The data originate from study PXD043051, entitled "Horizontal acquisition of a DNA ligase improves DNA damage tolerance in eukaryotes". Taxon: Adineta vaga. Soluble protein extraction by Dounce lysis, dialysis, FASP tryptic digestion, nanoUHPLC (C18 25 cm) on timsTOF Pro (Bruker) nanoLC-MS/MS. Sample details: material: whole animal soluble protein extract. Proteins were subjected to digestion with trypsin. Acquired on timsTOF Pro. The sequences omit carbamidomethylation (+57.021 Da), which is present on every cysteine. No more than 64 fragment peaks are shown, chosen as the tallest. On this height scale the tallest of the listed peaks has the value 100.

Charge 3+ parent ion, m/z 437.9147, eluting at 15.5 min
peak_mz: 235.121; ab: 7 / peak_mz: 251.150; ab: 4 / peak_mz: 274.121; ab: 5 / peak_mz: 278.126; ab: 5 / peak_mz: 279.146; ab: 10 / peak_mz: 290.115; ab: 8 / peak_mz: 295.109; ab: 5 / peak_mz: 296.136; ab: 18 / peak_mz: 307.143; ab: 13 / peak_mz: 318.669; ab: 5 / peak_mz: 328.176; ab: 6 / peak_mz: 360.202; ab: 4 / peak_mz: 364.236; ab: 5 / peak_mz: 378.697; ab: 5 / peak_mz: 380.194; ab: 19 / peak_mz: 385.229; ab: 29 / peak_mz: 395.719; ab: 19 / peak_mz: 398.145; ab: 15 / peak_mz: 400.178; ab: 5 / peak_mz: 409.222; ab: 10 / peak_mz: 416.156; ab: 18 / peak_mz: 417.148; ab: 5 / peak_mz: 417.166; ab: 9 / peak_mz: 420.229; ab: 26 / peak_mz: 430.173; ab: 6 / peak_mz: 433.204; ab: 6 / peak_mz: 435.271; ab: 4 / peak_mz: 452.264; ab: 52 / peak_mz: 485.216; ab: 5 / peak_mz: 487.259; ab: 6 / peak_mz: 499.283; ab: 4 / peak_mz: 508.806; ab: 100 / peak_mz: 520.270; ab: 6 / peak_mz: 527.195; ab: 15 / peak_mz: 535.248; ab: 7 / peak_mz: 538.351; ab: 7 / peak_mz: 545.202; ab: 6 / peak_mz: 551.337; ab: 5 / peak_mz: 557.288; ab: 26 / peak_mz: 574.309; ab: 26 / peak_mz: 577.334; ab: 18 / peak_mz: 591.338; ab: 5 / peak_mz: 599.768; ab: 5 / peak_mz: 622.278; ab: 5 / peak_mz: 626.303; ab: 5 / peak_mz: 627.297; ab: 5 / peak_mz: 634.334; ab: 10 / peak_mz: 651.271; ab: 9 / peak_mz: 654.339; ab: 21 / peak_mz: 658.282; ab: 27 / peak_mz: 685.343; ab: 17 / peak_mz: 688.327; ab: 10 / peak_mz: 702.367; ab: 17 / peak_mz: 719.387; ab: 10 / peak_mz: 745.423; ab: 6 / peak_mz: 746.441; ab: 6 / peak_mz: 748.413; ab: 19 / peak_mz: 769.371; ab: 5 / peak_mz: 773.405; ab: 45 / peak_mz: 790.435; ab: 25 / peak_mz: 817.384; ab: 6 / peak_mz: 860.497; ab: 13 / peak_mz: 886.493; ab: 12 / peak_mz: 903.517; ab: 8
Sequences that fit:
1. SAHLIAQYRPR | almost certain, 99%
Backbone bonds with an ion: 6 of 10 | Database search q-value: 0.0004 | Observed mass: 1310.722 Da | Residues the ladder does not order: S1-A2, Y8-R11
Matched peaks:
peak_mz: 235.121; ab: 7; id: unassigned / peak_mz: 251.150; ab: 4; id: int(HL) / peak_mz: 274.121; ab: 5; id: unassigned / peak_mz: 278.126; ab: 5; id: b3-H2O / peak_mz: 279.146; ab: 10; id: unassigned / peak_mz: 290.115; ab: 8; id: unassigned / peak_mz: 295.109; ab: 5; id: unassigned / peak_mz: 296.136; ab: 18; id: b3 / peak_mz: 307.143; ab: 13; id: unassigned / peak_mz: 318.669; ab: 5; id: unassigned / peak_mz: 328.176; ab: 6; id: unassigned / peak_mz: 360.202; ab: 4; id: y5++ / peak_mz: 364.236; ab: 5; id: int(HLI) / peak_mz: 378.697; ab: 5; id: unassigned / peak_mz: 380.194; ab: 19; id: unassigned / peak_mz: 385.229; ab: 29; id: unassigned / peak_mz: 395.719; ab: 19; id: y6++ / peak_mz: 398.145; ab: 15; id: unassigned / peak_mz: 400.178; ab: 5; id: unassigned / peak_mz: 409.222; ab: 10; id: b4 / peak_mz: 416.156; ab: 18; id: unassigned / peak_mz: 417.148; ab: 5; id: unassigned / peak_mz: 417.166; ab: 9; id: unassigned / peak_mz: 420.229; ab: 26; id: unassigned / peak_mz: 430.173; ab: 6; id: unassigned / peak_mz: 433.204; ab: 6; id: unassigned / peak_mz: 435.271; ab: 4; id: int(AHLI) / peak_mz: 452.264; ab: 52; id: y7++ / peak_mz: 485.216; ab: 5; id: unassigned / peak_mz: 487.259; ab: 6; id: unassigned / peak_mz: 499.283; ab: 4; id: unassigned / peak_mz: 508.806; ab: 100; id: y8++ / peak_mz: 520.270; ab: 6; id: unassigned / peak_mz: 527.195; ab: 15; id: unassigned / peak_mz: 535.248; ab: 7; id: unassigned / peak_mz: 538.351; ab: 7; id: unassigned / peak_mz: 545.202; ab: 6; id: unassigned / peak_mz: 551.337; ab: 5; id: unassigned / peak_mz: 557.288; ab: 26; id: unassigned / peak_mz: 574.309; ab: 26; id: y4-NH3 / peak_mz: 577.334; ab: 18; id: y9++ / peak_mz: 591.338; ab: 5; id: y4 / peak_mz: 599.768; ab: 5; id: unassigned / peak_mz: 622.278; ab: 5; id: unassigned / peak_mz: 626.303; ab: 5; id: unassigned / peak_mz: 627.297; ab: 5; id: unassigned / peak_mz: 634.334; ab: 10; id: unassigned / peak_mz: 651.271; ab: 9; id: unassigned / peak_mz: 654.339; ab: 21; id: unassigned / peak_mz: 658.282; ab: 27; id: unassigned / peak_mz: 685.343; ab: 17; id: unassigned / peak_mz: 688.327; ab: 10; id: unassigned / peak_mz: 702.367; ab: 17; id: y5-NH3 / peak_mz: 719.387; ab: 10; id: y5 / peak_mz: 745.423; ab: 6; id: unassigned / peak_mz: 746.441; ab: 6; id: unassigned / peak_mz: 748.413; ab: 19; id: unassigned / peak_mz: 769.371; ab: 5; id: unassigned / peak_mz: 773.405; ab: 45; id: y6-NH3 / peak_mz: 790.435; ab: 25; id: y6 / peak_mz: 817.384; ab: 6; id: unassigned / peak_mz: 860.497; ab: 13; id: unassigned / peak_mz: 886.493; ab: 12; id: y7-NH3 / peak_mz: 903.517; ab: 8; id: y7
Likely co-fragmented peptide: LEHYDPHICK (3+), giving y2 307.14, b3 380.19, y3 420.23, y4 557.29, y5 654.34, b5 658.28, y6 769.37